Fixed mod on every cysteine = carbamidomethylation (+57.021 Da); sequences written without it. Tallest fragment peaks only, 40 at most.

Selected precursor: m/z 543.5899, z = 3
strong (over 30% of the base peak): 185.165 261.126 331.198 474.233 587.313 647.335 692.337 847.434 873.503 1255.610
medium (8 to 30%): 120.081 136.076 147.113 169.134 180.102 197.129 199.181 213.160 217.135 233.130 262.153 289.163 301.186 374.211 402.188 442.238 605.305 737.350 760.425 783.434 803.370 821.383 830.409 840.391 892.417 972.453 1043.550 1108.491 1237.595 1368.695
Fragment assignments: F immonium = 120.081, Y immonium = 136.076, y1 = 147.113, a2 = 217.135, y7-H2O(2+) = 402.188, y4 = 442.238, y5 = 605.305, y6 = 692.337, b6 = 737.350, y7-H2O = 803.370, y7 = 821.383, y8 = 892.417, y10 = 1108.491
Assignment: FPYLSEAESYGHTK - 99%
Modified residues: none | Elemental formula: C75H105N17O24 | Monoisotopic mass: 1627.7518 Da | Share of listed intensity explained: 25% | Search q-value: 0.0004 | Residues whose order the peaks leave open: F1-L4, S5-E6, G11-T13

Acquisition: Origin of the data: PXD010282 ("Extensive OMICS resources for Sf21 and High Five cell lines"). Species listed for the study: Spodoptera frugiperda and Trichoplusia ni. Experimental condition: strain: High Five; material: cells; extract: tryptic peptides, high pH reversed-phase prefractionated; method: MaxQuant Andromeda peak list, HCD FTMS. The digesting enzyme was trypsin. Peaks come from MaxQuant's processed lists, in which most multiply charged fragments are given as 1+.